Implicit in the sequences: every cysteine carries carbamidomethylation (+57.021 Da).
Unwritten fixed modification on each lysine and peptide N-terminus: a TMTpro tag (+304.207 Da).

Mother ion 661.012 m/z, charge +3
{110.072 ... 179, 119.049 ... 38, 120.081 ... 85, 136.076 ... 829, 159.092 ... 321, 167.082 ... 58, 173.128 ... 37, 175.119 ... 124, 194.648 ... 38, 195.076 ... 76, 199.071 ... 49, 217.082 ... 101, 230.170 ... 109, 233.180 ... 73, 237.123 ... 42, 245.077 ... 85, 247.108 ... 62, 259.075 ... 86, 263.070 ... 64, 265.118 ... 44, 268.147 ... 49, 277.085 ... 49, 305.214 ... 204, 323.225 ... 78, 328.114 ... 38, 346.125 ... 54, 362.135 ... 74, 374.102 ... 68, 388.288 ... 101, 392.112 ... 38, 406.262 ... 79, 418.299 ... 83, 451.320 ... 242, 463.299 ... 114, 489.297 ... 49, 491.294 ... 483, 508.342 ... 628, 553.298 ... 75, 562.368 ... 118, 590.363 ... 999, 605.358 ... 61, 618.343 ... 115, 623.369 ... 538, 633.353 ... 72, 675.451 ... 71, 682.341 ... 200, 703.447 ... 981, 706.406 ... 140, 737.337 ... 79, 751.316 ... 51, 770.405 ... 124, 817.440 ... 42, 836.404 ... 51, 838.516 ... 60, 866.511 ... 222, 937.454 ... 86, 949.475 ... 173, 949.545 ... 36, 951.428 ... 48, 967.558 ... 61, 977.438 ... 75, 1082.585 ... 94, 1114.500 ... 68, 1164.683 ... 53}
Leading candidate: WVIYTDEM[Oxidation]N[Deamidated]GK (confidence 0.99)
Modified residues: oxidation on M8 and deamidation on N9
Formula: C77[13C]14H139N15[15N]4O27S
Cleavages seen: 10 of 10
From protein: NADH dehydrogenase [ubiquinone] 1 alpha subcomplex subunit 12 (NDUFA12, A0A9F5MPC8)
Location: 62-72
Measured neutral mass: 1980.014 Da
Order not fixed by the main ion series: none
Interpreted peaks:
{110.072 ... 179 ?, 119.049 ... 38 ?, 120.081 ... 85 ?, 136.076 ... 829 immonium Y, 159.092 ... 321 immonium W, 167.082 ... 58 ?, 173.128 ... 37 ?, 175.119 ... 124 ?, 194.648 ... 38 ?, 195.076 ... 76 ?, 199.071 ... 49 internal-TD-H2O, 217.082 ... 101 internal-TD, 230.170 ... 109 ?, 233.180 ... 73 ?, 237.123 ... 42 internal-YT-CO, 245.077 ... 85 internal-DE, 247.108 ... 62 internal-YT-H2O, 259.075 ... 86 internal-EM[Oxidation]-H2O, 263.070 ... 64 internal-M[Oxidation]N[Deamidated], 265.118 ... 44 internal-YT, 268.147 ... 49 ?, 277.085 ... 49 internal-EM[Oxidation], 305.214 ... 204 cleaved tag, 323.225 ... 78 ?, 328.114 ... 38 internal-TDE-H2O, 346.125 ... 54 internal-TDE, 362.135 ... 74 ?, 374.102 ... 68 internal-DEM[Oxidation]-H2O, 388.288 ... 101 ?, 392.112 ... 38 internal-DEM[Oxidation], 406.262 ... 79 ?, 418.299 ... 83 ?, 451.320 ... 242 y1, 463.299 ... 114 a1, 489.297 ... 49 ?, 491.294 ... 483 b1, 508.342 ... 628 y2, 553.298 ... 75 ?, 562.368 ... 118 a2, 590.363 ... 999 b2, 605.358 ... 61 y3-H2O, 618.343 ... 115 ?, 623.369 ... 538 y3, 633.353 ... 72 ?, 675.451 ... 71 a3, 682.341 ... 200 ?, 703.447 ... 981 b3, 706.406 ... 140 y4-CH4SO, 737.337 ... 79 ?, 751.316 ... 51 ?, 770.405 ... 124 y4, 817.440 ... 42 ?, 836.404 ... 51 ?, 838.516 ... 60 a4, 866.511 ... 222 b4, 937.454 ... 86 ?, 949.475 ... 173 ?, 949.545 ... 36 b5-H2O, 951.428 ... 48 ?, 967.558 ... 61 b5, 977.438 ... 75 ?, 1082.585 ... 94 b6, 1114.500 ... 68 ?, 1164.683 ... 53 ?}

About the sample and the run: organism=Python bivittatus. Conditions of this sample: material: heart ventricle tissue; mixed: pooled feeding timepoints (TMT multiplex). Digestion was done with trypsin. Instrument | Q Exactive HF-X. Where isotope peaks gave a fragment's charge, it was converted to its singly charged m/z.